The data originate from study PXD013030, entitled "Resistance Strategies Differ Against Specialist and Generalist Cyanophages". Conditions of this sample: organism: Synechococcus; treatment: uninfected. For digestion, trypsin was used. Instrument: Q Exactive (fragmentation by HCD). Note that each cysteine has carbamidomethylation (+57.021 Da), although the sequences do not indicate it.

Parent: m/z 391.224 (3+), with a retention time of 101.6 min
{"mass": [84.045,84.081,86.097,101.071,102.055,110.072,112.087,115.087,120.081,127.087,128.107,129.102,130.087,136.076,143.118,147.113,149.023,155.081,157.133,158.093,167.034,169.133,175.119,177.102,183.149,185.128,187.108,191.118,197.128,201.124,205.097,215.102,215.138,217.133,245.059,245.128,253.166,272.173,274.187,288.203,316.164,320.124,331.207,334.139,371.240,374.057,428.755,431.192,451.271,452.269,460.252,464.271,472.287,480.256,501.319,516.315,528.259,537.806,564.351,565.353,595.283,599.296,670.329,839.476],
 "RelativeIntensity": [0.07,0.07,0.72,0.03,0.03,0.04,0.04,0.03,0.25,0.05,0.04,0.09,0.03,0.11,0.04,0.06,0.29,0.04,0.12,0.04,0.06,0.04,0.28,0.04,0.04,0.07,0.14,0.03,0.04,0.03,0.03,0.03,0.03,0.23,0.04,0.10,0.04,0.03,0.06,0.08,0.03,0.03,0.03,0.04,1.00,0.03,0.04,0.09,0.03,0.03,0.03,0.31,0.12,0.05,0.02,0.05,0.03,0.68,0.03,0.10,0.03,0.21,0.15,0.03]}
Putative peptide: PFADLRPTVR
Assignment confidence: 0.99
Elemental formula: C53H86N16O14; Theoretical neutral mass: 1170.6509 Da; Explained intensity: 60%; Bonds covered: 7 of 9; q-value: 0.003; Order not fixed by the main ion series: L5-R6, P7-T8
Ions assigned:
- y1, 175.119
- y2, 274.187
- y4, 472.287
- y6++, 371.240
- y7++, 428.755
- y8++, 464.271
- y9++, 537.806
- b2, 245.128
- b3, 316.164
- b4, 431.192
- y1-NH3, 158.093
- y7-NH3, 839.476
- a2, 217.133
- int TV, 201.124
- int FAD, 334.139
- immonium L/I, 86.097
- immonium R-NH3, 112.087
- immonium F, 120.081